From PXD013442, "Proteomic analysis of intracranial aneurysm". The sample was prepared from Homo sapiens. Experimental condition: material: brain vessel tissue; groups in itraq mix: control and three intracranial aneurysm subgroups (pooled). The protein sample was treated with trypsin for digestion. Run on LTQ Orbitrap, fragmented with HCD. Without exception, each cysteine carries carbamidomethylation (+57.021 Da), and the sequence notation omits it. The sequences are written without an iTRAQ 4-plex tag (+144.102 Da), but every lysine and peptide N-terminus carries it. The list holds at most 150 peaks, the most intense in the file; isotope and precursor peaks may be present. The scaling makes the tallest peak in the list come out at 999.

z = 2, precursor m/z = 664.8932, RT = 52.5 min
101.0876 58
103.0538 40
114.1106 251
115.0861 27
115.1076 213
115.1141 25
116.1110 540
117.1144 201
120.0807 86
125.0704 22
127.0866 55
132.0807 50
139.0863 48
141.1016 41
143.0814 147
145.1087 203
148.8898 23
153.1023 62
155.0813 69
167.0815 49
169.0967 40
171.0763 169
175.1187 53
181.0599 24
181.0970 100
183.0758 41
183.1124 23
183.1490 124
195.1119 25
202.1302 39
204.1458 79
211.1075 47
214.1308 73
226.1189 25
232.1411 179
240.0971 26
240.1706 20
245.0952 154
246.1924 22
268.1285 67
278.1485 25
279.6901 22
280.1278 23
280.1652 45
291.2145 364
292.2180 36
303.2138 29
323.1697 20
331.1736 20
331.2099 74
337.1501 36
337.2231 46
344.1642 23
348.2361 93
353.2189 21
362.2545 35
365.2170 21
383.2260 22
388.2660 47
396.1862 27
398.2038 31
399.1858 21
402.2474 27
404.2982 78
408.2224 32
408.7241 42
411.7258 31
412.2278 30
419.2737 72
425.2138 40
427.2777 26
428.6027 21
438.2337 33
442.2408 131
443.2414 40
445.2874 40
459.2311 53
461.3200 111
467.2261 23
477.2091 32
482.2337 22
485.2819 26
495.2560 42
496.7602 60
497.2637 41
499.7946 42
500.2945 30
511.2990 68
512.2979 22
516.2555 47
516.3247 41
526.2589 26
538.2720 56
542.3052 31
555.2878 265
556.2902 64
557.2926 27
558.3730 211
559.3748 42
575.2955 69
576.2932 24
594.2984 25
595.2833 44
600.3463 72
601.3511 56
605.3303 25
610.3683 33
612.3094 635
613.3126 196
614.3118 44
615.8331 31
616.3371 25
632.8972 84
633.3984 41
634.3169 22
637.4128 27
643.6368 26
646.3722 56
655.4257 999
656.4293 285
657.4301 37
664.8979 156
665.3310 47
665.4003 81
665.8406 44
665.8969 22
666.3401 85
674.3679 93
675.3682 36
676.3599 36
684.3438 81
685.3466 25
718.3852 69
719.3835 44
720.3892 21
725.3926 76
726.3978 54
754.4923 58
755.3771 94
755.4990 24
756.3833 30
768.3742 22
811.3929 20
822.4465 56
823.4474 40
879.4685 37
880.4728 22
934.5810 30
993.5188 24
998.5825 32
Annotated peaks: 291.2145 y1 +K, 404.2982 y2 +I, 461.3200 y3 +G, 558.3730 y4 +P, 655.4257 y5 +P, 754.4923 y6 +V, 998.5825 y8 +PM[Oxidation], 499.7946 y8 2+, 232.1411 b1 +S, 331.2099 b2 +V, 575.2955 b4 +PM[Oxidation], 674.3679 b5 +V, 934.5810 y8-CH4SO, 511.2990 b4-CH4SO, 610.3683 b5-CH4SO, 204.1458 a1, 303.2138 a2, 646.3722 a5, 632.8972 parent-CH4SO 2+, 664.8979 parent 2+, 344.1642 VPM[Oxidation] internal, 365.2170 PPGI internal, 538.2720 PM[Oxidation]VPP internal, 145.1087 cleaved tag, 114.1106 reporter ion, 115.1076 reporter ion, 115.1141 reporter ion, 116.1110 reporter ion, 117.1144 reporter ion, 292.2180 y1 M+1, 500.2945 y8 2+ M+1, 512.2979 b4-CH4SO M+1, 559.3748 y4 M+1, 633.3984 parent-CH4SO 2+ M+1, 656.4293 y5 M+1, 657.4301 y5 M+2, 665.4003 parent 2+ M+1, 665.8969 parent 2+ M+2, 675.3682 b5 M+1, 755.4990 y6 M+1
Suggested sequence: SVPM[Oxidation]VPPGIK (confident)
Modified residues: oxidation on M4
Formula: C55[13C]6H105N13[15N]2O15S
Calculated mass: 1327.7777 Da
Precursor mass error: -4.4 ppm
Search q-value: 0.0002